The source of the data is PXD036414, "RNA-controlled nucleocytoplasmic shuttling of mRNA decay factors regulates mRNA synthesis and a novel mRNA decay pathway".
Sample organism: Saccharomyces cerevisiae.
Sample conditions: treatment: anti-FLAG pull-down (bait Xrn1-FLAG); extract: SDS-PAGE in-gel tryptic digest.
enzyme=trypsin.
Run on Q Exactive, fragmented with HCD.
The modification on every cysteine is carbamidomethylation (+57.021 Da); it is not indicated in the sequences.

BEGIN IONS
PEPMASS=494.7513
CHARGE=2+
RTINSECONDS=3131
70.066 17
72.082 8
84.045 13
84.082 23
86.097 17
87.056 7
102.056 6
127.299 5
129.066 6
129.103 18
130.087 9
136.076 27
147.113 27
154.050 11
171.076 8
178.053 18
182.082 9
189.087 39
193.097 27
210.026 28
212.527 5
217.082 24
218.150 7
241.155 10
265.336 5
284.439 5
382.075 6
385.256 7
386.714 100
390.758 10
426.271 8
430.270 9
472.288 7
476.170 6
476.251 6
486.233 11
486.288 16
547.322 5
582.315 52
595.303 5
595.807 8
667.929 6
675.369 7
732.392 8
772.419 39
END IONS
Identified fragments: y1 = 147.11 | y6 = 675.37 | y7 = 772.42 | y7^2 = 386.71 | b2 = 217.08 | y1-H2O = 129.10 | y1-NH3 = 130.09 | a2 = 189.09 | precursor-NH3^2 = 486.23 | immonium P = 70.07 | immonium V = 72.08 | immonium E-H2O = 84.05 | immonium K-NH3 = 84.08 | immonium N = 87.06 | immonium E = 102.06
Match: SEPENVSVK (90%)
Elemental formula: C41H69N11O17
Intensity explained: 50%
Bond coverage: 3 of 8
Neutral mass: 987.488 Da
Stretches of unproven order: S1-E2, E4-V8